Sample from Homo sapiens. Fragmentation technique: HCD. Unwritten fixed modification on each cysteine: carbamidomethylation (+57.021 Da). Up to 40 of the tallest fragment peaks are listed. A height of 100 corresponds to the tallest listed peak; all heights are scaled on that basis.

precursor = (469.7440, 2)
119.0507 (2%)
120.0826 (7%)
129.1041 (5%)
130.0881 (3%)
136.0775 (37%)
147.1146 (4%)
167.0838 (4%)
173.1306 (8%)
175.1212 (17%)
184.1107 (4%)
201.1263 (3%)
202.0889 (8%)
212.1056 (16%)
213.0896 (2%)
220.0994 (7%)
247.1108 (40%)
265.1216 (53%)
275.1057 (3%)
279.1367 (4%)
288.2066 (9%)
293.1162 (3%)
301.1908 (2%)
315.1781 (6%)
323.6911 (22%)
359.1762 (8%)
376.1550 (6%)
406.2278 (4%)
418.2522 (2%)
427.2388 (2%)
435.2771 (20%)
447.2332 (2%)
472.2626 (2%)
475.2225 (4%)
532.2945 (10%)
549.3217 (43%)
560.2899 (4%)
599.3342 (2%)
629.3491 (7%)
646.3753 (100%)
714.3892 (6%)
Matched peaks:
646.3753  y5
265.1216  a2
549.3217  y4
136.0775  immonium Y
323.6911  y5^2+
435.2771  y3
175.1212  y1
212.1056  int. PN
532.2945  y4-17
288.2066  y2
359.1762  int. PNF
120.0826  immonium F
629.3491  y5-17
315.1781  y5-17^2+
184.1107  int. PN-28
293.1162  b2
275.1057  b2-18
472.2626  int. PNFI
418.2522  y3-17
Call: EYPNFIR, probability 99%
Mods: none
Molecular formula: C44H63N11O12
Monoisotopic mass: 937.4658 Da
Precursor error: +8.2 ppm
Cleavages seen: 5 of 6
Protein: Tyrosine aminotransferase (TAT, P17735)
Observed mass: 937.473 Da